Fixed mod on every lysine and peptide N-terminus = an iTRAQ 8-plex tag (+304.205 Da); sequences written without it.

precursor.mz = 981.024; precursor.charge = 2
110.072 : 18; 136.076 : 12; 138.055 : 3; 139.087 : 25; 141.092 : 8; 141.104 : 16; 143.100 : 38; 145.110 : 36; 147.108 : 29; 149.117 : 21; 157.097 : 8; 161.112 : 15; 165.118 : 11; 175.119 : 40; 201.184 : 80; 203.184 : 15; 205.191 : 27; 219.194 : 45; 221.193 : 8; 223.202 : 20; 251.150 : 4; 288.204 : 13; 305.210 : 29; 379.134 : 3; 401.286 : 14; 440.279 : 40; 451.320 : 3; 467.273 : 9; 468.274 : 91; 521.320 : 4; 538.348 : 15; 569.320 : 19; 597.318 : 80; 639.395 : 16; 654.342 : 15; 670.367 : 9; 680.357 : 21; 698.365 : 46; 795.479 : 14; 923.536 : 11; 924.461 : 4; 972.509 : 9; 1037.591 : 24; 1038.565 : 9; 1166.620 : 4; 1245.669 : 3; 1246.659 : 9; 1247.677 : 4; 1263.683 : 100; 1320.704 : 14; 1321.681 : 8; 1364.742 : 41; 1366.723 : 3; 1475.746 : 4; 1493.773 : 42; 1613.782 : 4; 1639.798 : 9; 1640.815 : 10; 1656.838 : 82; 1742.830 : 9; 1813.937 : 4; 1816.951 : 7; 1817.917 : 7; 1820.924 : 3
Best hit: YETPENQGVTHLLR, firm
Elemental formula: C79[13C]7H137N24[15N]O27 | Theoretical neutral mass: 1960.0321 Da | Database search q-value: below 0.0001 | Source protein: Ubiquinol-cytochrome c reductase core protein 2b (A0A3Q1GZ43) | Taxon: Acanthochromis polyacanthus | Neutral mass: 1960.033 Da | Stretches of unproven order: G8-V9
Annotated peaks:
| m/z | ion |
|---|---|
| 1263.683 | y(11) |
| 468.274 | b(1) |
| 1656.838 | b(12)-NH3 |
| 597.318 | b(2) |
| 698.365 | b(3) |
| 1493.773 | y(13) |
| 1364.742 | y(12) |
| 440.279 | a(1) |
| 175.119 | y(1) |
| 305.210 | cleaved tag |
| 1037.591 | y(9) |
| 680.357 | b(3)-H2O |
| 569.320 | a(2) |
| 110.072 | immonium H |
| 639.395 | y(5) |
| 538.348 | y(4) |
| 795.479 | y(7) |
| 401.286 | y(3) |
| 288.204 | y(2) |
| 136.076 | immonium Y |
| 923.536 | y(8) |
| 670.367 | a(3) |
| 972.509 | precursor-NH3^2 |
| 1246.659 | y(11)-NH3 |
| 157.097 | int. GV |
| 1475.746 | y(13)-H2O |
| 1166.620 | y(10) |
| 251.150 | int. HL |
| 924.461 | b(5) |
| 521.320 | y(4)-NH3 |
| 1245.669 | y(11)-H2O |

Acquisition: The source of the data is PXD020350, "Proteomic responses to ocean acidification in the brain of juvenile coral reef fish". This sample is of Acanthochromis polyacanthus origin. Experimental condition: material: whole brain; time: juvenile, 5 weeks old; extract: protein, tryptic peptides, SCX fractionated; mixed channels: control and elevated CO2 (short-term, long-term, inter-generational) for sensitive and tolerant parental phenotypes. The digestion used trypsin. The mass spectrometer was Q Exactive HF.